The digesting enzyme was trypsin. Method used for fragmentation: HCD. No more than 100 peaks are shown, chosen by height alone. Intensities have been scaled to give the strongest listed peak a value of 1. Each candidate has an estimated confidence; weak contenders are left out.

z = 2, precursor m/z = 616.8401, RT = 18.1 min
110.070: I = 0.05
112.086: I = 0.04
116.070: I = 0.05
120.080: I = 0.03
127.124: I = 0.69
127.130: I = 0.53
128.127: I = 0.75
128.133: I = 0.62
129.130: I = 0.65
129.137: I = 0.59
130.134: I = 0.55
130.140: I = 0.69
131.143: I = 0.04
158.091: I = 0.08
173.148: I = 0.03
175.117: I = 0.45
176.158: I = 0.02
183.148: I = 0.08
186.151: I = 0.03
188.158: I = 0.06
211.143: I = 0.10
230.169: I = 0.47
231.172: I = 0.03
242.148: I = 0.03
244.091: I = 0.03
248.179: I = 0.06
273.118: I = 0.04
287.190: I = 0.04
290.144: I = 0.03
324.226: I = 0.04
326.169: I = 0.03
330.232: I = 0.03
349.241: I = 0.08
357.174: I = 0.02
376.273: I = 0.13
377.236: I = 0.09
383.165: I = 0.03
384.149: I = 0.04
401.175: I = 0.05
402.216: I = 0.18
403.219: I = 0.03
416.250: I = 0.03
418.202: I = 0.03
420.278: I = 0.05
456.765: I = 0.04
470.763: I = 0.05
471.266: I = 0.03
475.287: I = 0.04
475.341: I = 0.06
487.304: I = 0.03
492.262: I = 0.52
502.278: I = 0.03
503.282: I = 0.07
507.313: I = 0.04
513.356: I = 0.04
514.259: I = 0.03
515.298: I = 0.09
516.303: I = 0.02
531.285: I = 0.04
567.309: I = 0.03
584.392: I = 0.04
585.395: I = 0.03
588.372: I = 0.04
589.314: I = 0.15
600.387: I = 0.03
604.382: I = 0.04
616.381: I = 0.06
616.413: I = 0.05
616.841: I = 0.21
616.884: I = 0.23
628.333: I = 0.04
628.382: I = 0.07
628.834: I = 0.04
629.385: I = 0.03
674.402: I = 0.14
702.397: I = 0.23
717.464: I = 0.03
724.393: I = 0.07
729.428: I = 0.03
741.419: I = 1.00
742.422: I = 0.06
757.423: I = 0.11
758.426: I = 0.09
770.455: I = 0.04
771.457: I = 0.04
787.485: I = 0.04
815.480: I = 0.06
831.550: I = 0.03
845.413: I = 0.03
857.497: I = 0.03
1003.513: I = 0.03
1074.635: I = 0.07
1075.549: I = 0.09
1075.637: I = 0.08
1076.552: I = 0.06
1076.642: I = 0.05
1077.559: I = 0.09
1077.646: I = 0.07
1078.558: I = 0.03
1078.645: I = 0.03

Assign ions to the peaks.
175.12 y1 +R
290.14 y2 +D
418.20 y3 +Q
531.29 y4 +I
741.42 y6 +PI
377.24 b1 +[TMT6plex]-F
492.26 b2 +D
589.31 b3 +P
702.40 b4 +I
815.48 b5 +I
158.09 y1-NH3
273.12 y2-NH3
401.18 y3-NH3
514.26 y4-NH3
724.39 y6-NH3
349.24 a1
674.40 a4
787.49 a5
616.84 precursor++
183.15 internal PI-CO
211.14 internal PI
242.15 internal IQ
244.09 internal QD
324.23 internal PII
326.17 internal DPI
357.17 internal IQD
567.31 internal PIIQD
112.09 immonium R-NH3
120.08 immonium F
230.17 cleaved tag
127.12 reporter ion
127.13 reporter ion
128.13 reporter ion
128.13 reporter ion
129.13 reporter ion
129.14 reporter ion
130.13 reporter ion
130.14 reporter ion
131.14 reporter ion
231.17 cleaved tag M+1
742.42 y6 M+1

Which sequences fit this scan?
[TMT6plex]-FDPIIQDR
How sure: 0.99
Not ruled out: none in contention